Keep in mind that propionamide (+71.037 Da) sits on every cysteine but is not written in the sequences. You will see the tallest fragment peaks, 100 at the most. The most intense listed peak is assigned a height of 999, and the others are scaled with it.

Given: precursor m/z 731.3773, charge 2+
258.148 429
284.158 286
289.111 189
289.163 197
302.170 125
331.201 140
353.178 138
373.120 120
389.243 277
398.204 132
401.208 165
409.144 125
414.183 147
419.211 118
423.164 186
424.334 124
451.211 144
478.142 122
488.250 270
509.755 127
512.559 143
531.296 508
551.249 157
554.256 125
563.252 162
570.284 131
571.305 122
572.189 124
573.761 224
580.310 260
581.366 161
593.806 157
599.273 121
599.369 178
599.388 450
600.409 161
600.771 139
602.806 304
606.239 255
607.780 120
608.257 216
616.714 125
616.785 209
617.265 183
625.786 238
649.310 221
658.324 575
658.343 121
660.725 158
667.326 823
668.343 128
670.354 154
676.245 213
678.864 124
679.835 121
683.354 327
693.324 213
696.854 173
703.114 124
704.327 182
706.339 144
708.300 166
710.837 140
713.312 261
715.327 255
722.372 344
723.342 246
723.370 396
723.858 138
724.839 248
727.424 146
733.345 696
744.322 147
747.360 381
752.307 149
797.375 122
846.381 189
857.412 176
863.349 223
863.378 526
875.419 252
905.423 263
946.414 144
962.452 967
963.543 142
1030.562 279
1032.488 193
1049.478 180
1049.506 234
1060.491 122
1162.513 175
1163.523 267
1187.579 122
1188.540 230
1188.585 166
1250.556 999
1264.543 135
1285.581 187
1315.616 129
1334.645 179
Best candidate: KECCEKPLLEK
Match probability: 0.99
Other contenders: none in contention
PTMs: only the fixed ones
Formula: C62H108N16O20S2
Calculated mass: 1460.7367 Da
Precursor error: +2.3 ppm
Share of listed intensity explained: 23%
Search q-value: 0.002
Protein match: Albumin (ALB, P02768)
Protein positions: 300-310
Identified fragments: 258.148: b2; 389.243: y3; 414.183: b3-H2O; 478.142: internal-ECC; 581.366: y5-H2O; 593.806: b9²⁺; 599.369: y5; 602.806: y9²⁺; 606.239: b4; 649.310: b10-H2O²⁺; 658.324: b10²⁺; 667.326: y10²⁺; 722.372: precursor-H2O²⁺; 863.378: b6; 1030.562: y8; 1187.579: y9-NH3; 1188.585: y9-NH3 isotope; 1315.616: b10

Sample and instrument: Biological source: Homo sapiens. The sample: material: cerebral cortex; clinical group: Alzheimer disease; extract: sarkosyl-insoluble fraction. The proteins had been digested by trypsin. Instrument: timsTOF Pro.